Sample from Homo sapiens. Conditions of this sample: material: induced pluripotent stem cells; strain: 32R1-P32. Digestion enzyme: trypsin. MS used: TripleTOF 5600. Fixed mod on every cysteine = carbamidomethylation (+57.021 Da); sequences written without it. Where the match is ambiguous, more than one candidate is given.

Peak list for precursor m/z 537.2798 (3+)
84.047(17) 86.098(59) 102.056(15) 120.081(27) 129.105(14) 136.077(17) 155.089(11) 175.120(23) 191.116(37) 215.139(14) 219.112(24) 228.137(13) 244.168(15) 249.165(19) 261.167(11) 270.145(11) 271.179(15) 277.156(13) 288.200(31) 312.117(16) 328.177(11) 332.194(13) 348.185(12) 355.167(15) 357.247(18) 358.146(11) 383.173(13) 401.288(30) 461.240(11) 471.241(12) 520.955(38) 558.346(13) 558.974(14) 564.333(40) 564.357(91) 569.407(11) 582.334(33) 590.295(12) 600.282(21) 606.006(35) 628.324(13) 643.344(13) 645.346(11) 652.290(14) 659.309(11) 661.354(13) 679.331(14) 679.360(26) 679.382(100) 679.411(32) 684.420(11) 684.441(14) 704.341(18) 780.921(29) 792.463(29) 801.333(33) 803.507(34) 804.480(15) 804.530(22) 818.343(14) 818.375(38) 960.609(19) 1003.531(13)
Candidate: AFLEENNLDYIIR (high)
Modifications: none; Molecular formula: C73H112N18O23; Mass error: +1.7 ppm; Share of listed intensity explained: 45%; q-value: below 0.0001; Species: Homo sapiens; Precursor neutral mass: 1608.818 Da; Order not fixed by the main ion series: A1-F2, E5-N7
Identified fragments: 86.098 is imm L/I, 102.056 is imm E, 120.081 is imm F, 136.077 is imm Y, 175.120 is y1, 191.116 is a2, 219.112 is b2, 271.179 is y2-NH3, 277.156 is int(YI), 288.200 is y2, 332.194 is b3, 401.288 is y3, 461.240 is b4, 564.357 is y4, 661.354 is y5-H2O, 679.382 is y5, 792.463 is y6, 801.333 is b7-NH3, 818.375 is b7, 1003.531 is y8-NH3